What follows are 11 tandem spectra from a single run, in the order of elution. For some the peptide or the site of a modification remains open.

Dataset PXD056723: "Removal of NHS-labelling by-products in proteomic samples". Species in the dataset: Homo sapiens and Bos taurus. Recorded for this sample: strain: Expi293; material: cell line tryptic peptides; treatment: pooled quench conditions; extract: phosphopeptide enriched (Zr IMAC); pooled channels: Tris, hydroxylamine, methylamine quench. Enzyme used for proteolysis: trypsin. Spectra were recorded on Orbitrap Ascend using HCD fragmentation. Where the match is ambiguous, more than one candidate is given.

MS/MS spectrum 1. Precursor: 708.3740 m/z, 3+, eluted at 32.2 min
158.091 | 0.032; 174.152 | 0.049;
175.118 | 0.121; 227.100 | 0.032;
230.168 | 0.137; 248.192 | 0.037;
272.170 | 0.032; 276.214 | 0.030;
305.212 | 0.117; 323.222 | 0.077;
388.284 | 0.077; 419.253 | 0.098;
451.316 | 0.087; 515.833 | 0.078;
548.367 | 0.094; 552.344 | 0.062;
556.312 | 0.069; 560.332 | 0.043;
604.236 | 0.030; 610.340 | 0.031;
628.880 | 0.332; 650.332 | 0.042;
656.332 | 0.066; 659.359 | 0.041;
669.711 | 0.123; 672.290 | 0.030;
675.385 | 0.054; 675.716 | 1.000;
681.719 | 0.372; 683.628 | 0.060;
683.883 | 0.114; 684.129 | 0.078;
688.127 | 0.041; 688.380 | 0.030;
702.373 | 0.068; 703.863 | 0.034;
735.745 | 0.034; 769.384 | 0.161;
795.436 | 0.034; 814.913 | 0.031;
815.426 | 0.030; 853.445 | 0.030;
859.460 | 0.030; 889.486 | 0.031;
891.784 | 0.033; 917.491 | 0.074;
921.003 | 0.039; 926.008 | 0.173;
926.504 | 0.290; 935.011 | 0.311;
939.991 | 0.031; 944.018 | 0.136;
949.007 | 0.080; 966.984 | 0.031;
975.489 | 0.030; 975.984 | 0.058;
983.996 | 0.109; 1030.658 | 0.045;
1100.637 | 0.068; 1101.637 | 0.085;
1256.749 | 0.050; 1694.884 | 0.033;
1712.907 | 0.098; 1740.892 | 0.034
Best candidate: [TMTpro]-NHGSS[Phospho]PEQVVRPK[TMTpro] [90%] or [TMTpro]-NHGS[Phospho]SPEQVVRPK[TMTpro] [10%]
The doubt is over which residue is modified.
Formula: C76[13C]14H150N23[15N]4O29P | Share of listed intensity explained: 37%
Peak assignments (best match):
305.212  tag ion
419.253  b1+
451.316  y1+
515.833  y6++
548.367  y2+
556.312  b2+
628.880  y8++
675.716  precursor-H3PO4+++
702.373  precursor-H2O+++
703.863  y9-NH3++
769.384  b5-H3PO4+
1030.658  y6+
1256.749  y8+

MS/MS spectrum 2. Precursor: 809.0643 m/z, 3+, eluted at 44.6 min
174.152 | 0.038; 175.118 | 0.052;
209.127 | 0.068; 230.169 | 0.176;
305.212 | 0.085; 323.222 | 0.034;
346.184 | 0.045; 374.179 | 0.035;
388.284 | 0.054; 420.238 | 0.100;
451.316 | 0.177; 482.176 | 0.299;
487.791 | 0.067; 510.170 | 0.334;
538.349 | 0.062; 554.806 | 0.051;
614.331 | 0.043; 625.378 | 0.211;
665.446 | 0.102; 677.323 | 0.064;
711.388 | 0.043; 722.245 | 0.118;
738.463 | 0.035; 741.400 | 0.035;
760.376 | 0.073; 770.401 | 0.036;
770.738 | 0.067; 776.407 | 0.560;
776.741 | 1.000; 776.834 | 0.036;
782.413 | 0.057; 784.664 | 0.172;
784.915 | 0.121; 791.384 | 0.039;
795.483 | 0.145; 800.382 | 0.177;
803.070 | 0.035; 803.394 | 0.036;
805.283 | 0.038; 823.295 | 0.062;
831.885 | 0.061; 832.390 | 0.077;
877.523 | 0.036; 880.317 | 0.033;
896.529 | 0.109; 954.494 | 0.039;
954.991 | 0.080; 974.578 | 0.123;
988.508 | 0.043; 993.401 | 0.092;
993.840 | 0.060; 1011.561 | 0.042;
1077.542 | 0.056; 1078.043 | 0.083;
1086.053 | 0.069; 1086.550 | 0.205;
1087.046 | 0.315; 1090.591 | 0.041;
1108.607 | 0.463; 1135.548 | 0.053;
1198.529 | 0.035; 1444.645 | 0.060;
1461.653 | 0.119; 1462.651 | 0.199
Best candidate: [TMTpro]-DHS[Phospho]NNDREVPPDLTK[TMTpro] [90%]
Formula: C87[13C]14H164N25[15N]4O37P | Share of listed intensity explained: 35%
Peak assignments:
305.212  tag ion
420.238  b1+
451.316  y1+
487.791  y6++
665.446  y3+
677.323  b9-H3PO4++
776.407  precursor-H3PO4+++
776.741  precursor-H3PO4+++ M+1
803.394  precursor-NH3+++
831.885  b12-H3PO4++
832.390  b12-H3PO4++ M+1
877.523  y5+
954.494  y14-H3PO4++
954.991  y14-H3PO4++ M+1
974.578  y6+

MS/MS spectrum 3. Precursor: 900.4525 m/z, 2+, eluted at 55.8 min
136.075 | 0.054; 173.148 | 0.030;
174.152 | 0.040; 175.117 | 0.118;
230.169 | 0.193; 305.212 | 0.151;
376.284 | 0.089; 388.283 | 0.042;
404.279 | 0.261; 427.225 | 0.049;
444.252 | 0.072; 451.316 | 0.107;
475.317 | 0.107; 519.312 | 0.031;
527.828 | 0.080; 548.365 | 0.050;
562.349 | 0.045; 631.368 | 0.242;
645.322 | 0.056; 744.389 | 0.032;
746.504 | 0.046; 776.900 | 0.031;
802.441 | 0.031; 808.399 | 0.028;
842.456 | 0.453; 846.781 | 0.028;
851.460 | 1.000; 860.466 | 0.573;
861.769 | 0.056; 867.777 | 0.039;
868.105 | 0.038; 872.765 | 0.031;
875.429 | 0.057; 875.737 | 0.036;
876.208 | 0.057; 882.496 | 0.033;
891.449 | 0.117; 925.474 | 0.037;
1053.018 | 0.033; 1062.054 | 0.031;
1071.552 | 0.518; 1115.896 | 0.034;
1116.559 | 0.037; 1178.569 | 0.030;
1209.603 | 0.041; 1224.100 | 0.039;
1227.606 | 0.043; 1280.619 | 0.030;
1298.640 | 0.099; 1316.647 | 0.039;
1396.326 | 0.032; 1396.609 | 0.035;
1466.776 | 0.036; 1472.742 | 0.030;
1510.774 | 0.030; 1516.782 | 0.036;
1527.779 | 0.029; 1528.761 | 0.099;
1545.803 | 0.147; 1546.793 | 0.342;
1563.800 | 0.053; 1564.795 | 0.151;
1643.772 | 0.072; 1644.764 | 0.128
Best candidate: [TMTpro]-VASS[Phospho]PVMVSNPATR [99%]
Formula: C67[13C]7H128N19[15N]2O26PS | Share of listed intensity explained: 47%
Peak assignments:
175.117  y1+
305.212  tag ion
376.284  a1+
404.279  b1+
427.225  y4-NH3+
444.252  y4+
475.317  b2+
562.349  b3+
631.368  b4-H3PO4+
645.322  y6+
744.389  y7+
808.399  b5-H2O+
851.460  precursor-H3PO4++
875.429  y8+
891.449  precursor-H2O++
925.474  b6+
1071.552  y10+
1227.606  y12-H3PO4+
1298.640  y13-H3PO4+
1396.609  y13+
1527.779  b13-H3PO4+

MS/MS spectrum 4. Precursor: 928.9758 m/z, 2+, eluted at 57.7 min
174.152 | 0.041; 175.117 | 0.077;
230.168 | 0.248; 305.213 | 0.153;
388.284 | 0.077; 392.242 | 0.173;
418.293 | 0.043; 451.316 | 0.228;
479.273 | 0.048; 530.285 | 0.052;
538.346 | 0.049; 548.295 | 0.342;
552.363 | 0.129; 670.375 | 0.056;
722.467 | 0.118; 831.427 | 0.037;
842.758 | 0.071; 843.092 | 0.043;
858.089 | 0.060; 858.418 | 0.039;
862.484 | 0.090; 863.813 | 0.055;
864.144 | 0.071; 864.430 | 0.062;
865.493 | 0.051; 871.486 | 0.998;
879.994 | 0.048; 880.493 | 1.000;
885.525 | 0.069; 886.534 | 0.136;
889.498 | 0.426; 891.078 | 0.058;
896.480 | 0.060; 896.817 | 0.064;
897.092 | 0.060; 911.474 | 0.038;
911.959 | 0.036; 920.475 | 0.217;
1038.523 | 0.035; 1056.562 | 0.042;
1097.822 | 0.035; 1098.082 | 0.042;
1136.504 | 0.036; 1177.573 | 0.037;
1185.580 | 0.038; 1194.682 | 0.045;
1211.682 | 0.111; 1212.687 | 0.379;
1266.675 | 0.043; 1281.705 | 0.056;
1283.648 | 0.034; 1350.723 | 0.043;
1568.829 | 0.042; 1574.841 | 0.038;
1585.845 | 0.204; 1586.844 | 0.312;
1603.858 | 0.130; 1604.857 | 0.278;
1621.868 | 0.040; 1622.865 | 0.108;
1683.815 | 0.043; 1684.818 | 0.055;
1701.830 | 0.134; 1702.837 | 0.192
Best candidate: [TMTpro]-SSS[Phospho]PTQYGLTK[TMTpro] [99%]
Formula: C66[13C]14H132N15[15N]4O28P | Share of listed intensity explained: 17%
Peak assignments:
305.213  tag ion
392.242  b1+
451.316  y1+
479.273  b2+
548.295  b3-H3PO4+
552.363  y2+
722.467  y4+
879.994  precursor-H3PO4++
885.525  y5+
1211.682  y8+

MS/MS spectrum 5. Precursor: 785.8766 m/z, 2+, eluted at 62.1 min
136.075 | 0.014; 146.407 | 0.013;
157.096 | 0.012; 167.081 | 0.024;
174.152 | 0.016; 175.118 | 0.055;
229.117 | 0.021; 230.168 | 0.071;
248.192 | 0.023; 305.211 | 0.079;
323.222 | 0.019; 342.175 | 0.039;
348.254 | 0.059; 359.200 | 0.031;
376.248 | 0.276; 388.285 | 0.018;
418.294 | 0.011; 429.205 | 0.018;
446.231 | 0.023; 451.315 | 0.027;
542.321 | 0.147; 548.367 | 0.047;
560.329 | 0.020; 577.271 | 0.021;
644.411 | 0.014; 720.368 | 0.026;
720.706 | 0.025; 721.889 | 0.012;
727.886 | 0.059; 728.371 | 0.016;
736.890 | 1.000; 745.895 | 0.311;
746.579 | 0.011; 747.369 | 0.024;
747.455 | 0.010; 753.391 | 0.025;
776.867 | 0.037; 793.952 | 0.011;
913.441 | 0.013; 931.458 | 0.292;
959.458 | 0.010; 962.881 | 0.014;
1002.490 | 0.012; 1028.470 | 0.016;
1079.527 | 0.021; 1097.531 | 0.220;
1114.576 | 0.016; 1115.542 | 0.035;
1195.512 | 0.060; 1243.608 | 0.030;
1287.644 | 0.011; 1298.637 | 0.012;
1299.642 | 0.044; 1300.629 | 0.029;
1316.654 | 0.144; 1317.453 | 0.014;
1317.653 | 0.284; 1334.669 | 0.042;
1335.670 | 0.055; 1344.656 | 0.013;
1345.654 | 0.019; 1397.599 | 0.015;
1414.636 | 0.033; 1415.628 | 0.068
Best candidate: [TMTpro]-APS[Phospho]PSGLMSPSR [95%]
Formula: C57[13C]7H109N16[15N]2O23PS | Share of listed intensity explained: 58%
Peak assignments:
175.118  y1+
305.211  tag ion
342.175  y3-NH3+
348.254  a1+
359.200  y3+
376.248  b1+
429.205  y4-NH3+
446.231  y4+
542.321  b3-H3PO4+
577.271  y5+
736.890  precursor-H3PO4++
747.369  y7+
776.867  precursor-H2O++
913.441  y9-H2O+
931.458  y9+
1097.531  y11-H3PO4+
1114.576  b9-H3PO4+
1195.512  y11+

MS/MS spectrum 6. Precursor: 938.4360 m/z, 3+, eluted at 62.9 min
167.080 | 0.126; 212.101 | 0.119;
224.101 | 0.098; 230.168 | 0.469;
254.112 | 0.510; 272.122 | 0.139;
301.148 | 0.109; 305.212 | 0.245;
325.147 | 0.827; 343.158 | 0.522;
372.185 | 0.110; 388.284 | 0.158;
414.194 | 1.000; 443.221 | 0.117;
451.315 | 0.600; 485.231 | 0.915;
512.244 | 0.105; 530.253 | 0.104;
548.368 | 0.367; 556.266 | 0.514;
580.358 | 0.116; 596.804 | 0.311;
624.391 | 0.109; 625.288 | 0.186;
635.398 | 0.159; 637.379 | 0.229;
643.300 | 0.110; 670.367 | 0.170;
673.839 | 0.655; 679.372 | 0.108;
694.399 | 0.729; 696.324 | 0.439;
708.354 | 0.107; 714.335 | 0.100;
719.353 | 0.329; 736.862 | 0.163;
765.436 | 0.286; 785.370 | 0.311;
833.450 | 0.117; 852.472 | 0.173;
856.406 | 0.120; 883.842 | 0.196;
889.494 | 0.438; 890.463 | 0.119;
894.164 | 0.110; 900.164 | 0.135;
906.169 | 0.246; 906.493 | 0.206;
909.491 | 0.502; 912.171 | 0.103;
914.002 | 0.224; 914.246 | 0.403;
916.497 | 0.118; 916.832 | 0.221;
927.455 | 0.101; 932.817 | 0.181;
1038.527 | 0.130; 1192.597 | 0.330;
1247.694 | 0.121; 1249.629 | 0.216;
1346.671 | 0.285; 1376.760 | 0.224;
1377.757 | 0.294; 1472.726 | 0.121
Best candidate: [Acetyl]-AASAAAASAAAASAASGS[Phospho]PGPGEGSAGGEK[TMTpro] [90%]
Formula: C105[13C]7H183N32[15N]2O48P | Share of listed intensity explained: 66%
Peak assignments:
167.080  b2-H2O+
212.101  internal GPG
254.112  b3-H2O+
272.122  b3+
301.148  internal ASAA
305.212  tag ion
325.147  b4-H2O+
343.158  b4+
414.194  b5+
451.315  y1+
485.231  b6+
556.266  b7+
580.358  y2+
596.804  y10++
625.288  b8-H2O+
637.379  y3+
643.300  b8+
673.839  y12++
694.399  y4+
696.324  b9-H2O+
708.354  y13-H3PO4++
714.335  b9+
736.862  y14-H3PO4++
765.436  y5+
785.370  b10+
852.472  y6+
856.406  b11+
909.491  y7+
927.455  b12+
1038.527  y8+
1192.597  y10+
1249.629  y11+
1346.671  y12+
1472.726  y14-H3PO4+

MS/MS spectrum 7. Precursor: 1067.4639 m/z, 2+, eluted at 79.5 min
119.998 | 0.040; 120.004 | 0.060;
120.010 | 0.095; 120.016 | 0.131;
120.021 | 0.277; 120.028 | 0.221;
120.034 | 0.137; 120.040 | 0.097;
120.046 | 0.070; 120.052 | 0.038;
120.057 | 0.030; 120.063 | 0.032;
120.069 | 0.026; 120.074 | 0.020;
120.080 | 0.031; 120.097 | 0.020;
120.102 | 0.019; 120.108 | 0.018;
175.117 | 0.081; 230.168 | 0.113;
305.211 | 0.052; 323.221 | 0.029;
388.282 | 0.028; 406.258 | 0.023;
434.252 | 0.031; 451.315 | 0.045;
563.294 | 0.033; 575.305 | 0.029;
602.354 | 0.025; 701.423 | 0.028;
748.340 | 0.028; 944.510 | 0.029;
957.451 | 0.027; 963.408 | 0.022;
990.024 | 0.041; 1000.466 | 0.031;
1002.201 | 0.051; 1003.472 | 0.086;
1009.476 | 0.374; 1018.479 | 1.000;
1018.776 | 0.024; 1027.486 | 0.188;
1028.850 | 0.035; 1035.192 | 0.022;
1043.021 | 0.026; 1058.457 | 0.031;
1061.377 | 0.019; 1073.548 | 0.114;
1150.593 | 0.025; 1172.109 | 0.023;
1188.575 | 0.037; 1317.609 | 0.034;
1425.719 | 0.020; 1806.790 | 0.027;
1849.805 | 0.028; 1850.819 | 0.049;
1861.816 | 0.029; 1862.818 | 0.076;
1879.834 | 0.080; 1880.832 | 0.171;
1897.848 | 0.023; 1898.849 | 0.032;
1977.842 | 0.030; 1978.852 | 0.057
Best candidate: [TMTpro]-EES[Phospho]SEDENEVSNILR [50%] or [TMTpro]-EESS[Phospho]EDENEVSNILR [45%]
The doubt is over which residue is modified.
Peak assignments (best match):
175.117  y1+
305.211  tag ion
406.258  a1+
434.252  b1+
563.294  b2+
602.354  y5+
701.423  y6+
944.510  y8+
963.408  b6-H3PO4+
1018.479  precursor-H3PO4++
1058.457  precursor-H2O++
1073.548  y9+
1188.575  y10+
1317.609  y11+

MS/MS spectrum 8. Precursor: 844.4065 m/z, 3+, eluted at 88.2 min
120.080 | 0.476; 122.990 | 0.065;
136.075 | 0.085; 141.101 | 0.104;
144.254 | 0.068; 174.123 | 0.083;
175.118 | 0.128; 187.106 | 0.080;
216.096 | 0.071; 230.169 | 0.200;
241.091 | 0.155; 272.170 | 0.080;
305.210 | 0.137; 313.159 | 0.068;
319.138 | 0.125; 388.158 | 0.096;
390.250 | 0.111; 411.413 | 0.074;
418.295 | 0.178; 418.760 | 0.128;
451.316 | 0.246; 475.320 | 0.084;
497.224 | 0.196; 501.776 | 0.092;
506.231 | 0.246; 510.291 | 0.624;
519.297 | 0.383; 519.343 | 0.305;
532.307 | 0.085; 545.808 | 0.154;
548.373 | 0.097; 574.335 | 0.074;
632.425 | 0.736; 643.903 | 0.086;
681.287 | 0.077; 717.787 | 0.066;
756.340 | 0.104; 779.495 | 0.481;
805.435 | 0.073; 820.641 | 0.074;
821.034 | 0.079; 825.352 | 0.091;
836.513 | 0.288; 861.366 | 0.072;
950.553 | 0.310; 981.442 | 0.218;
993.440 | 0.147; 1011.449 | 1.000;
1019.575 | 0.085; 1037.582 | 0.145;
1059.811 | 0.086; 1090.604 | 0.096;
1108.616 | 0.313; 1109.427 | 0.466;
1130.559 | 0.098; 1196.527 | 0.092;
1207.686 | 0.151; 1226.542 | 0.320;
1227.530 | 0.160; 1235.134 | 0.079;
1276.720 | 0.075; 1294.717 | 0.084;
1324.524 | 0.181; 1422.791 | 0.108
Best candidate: [TMTpro]-LTIFGNSAVSQPASSS[Phospho]NHSSR [25%] or [TMTpro]-LTIFGNSAVSQPASSSNHS[Phospho]SR [25%] or [TMTpro]-LTIFGNSAVSQPASSSNHSS[Phospho]R [20%] or [TMTpro]-LTIFGNSAVSQPASS[Phospho]SNHSSR [20%]
The doubt is over which residue is modified.
Peak assignments (best match):
120.080  F immonium
175.118  y1+
187.106  internal VS
216.096  internal SQ
305.210  tag ion
319.138  internal FGN
418.295  b1+
506.231  y10-H3PO4++
519.343  b2+
632.425  b3+
756.340  y7-H3PO4+
779.495  b4+
836.513  b5+
950.553  b6+
1011.449  y10-H3PO4+
1019.575  b7-H2O+
1037.582  b7+
1090.604  b8-H2O+
1108.616  b8+
1109.427  y10+
1207.686  b9+
1226.542  y12-H3PO4+
1276.720  b10-H2O+
1294.717  b10+
1324.524  y12+
1422.791  b11+

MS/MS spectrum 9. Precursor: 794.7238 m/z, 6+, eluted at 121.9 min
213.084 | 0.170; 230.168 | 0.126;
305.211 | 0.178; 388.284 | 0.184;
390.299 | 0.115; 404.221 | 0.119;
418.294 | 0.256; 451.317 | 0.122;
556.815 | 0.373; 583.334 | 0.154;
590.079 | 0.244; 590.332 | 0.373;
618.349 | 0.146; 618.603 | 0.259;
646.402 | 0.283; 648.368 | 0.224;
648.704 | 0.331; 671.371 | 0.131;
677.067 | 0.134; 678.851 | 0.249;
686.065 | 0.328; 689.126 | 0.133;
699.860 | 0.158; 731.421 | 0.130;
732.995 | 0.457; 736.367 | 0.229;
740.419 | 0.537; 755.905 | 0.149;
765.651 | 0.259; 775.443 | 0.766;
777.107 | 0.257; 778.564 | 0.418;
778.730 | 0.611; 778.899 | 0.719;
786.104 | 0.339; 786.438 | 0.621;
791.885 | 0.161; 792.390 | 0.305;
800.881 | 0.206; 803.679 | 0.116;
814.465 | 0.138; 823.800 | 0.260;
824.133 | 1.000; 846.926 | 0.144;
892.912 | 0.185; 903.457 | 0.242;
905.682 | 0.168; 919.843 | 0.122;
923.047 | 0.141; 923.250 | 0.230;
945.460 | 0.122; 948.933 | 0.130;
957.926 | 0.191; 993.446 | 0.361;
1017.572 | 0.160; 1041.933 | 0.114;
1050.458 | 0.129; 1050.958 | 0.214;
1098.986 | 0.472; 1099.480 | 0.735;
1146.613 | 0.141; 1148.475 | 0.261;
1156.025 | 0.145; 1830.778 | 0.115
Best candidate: [TMTpro]-ILDEIEEHNIK[TMTpro]IYHLPDAES[Phospho]DEDEDFK[TMTpro]EQTR [98%]
Formula: C187[13C]21H324N45[15N]6O73P | Share of listed intensity explained: 48%
Peak assignments:
305.211  tag ion
390.299  a1+
404.221  y3+
418.294  b1+
556.815  y6++
646.402  b3+
648.368  b11+++
648.704  b11+++ M+1
678.851  y8++
686.065  b12+++
736.367  y9++
740.419  b13+++
755.905  b10++
765.651  y16+++
775.443  b4+
786.104  b14+++
786.438  b14+++ M+1
791.885  precursor-NH3^6
800.881  y10++
823.800  b15+++
892.912  y12-H3PO4++
1017.572  b6+
1041.933  y14++
1050.458  y15-H3PO4++
1050.958  y15-H3PO4++ M+1
1098.986  y16-H3PO4++
1099.480  y16-H3PO4++ M+1
1146.613  b7+

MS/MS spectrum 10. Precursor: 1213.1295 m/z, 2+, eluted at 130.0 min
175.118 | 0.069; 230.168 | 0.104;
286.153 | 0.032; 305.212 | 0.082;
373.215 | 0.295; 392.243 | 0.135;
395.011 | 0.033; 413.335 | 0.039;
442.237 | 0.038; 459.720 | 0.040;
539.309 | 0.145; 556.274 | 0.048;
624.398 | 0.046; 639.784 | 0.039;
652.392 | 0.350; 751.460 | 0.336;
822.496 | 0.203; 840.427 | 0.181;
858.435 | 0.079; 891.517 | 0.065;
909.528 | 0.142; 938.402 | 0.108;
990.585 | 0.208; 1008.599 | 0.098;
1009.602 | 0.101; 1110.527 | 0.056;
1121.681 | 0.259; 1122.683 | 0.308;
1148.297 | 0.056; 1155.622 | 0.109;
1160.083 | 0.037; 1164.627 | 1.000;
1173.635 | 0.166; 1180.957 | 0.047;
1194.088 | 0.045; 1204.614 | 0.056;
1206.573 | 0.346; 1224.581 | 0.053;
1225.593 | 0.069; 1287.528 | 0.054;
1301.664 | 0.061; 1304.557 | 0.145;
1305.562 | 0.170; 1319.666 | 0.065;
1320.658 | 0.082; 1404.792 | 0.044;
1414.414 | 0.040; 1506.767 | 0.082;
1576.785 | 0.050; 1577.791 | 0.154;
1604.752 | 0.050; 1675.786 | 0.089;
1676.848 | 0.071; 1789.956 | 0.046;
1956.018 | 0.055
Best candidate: [TMTpro]-SFLVASVLPGPDGNINS[Phospho]PTR [90%]
Formula: C98[13C]7H171N26[15N]2O35P | Share of listed intensity explained: 60%
Peak assignments:
175.118  y1+
305.212  tag ion
373.215  y3+
392.243  b1+
442.237  y4-H3PO4+
539.309  b2+
556.274  y5-H3PO4+
624.398  a3+
652.392  b3+
751.460  b4+
822.496  b5+
840.427  y8-H3PO4+
891.517  b6-H2O+
909.528  b6+
938.402  y8+
990.585  b7-H2O+
1008.599  b7+
1009.602  b7+ M+1
1121.681  b8+
1122.683  b8+ M+1
1206.573  y12-H3PO4+
1287.528  y12-NH3+
1304.557  y12+
1305.562  y12+ M+1
1319.666  y13-H3PO4+
1320.658  y13-H3PO4+ M+1
1576.785  y16-H3PO4+

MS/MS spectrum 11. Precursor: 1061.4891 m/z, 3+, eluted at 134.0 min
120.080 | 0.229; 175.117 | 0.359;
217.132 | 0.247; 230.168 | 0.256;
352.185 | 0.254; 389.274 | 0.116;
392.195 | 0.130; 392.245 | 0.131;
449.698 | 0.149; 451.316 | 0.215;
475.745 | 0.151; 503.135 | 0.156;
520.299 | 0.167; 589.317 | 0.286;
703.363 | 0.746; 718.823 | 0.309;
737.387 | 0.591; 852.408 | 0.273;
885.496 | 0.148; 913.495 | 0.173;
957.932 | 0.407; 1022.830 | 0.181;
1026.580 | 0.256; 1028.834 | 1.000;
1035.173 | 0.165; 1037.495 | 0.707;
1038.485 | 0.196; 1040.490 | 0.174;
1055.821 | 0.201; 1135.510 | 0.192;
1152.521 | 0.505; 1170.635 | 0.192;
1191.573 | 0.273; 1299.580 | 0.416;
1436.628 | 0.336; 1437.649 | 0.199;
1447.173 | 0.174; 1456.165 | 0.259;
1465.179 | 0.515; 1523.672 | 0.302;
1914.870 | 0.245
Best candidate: [TMTpro]-SQS[Phospho]NPILGSPFFSHFDGQDSYAAAVR [99%]
Formula: C133[13C]7H206N35[15N]2O46P | Share of listed intensity explained: 70%
Peak assignments:
120.080  F immonium
175.117  y1+
392.195  internal PFF
392.245  b1+
520.299  b2+
589.317  b3-H3PO4+
703.363  b4-H3PO4+
718.823  y13++
737.387  y7+
852.408  y8+
913.495  b6-H3PO4+
957.932  y17++
1026.580  b7-H3PO4+
1028.834  precursor-H3PO4+++
1037.495  y10+
1055.821  precursor-NH3+++
1135.510  y11-NH3+
1152.521  y11+
1170.635  b9-H3PO4+
1191.573  y22++
1299.580  y12+
1436.628  y13+
1523.672  y14+
1914.870  y17+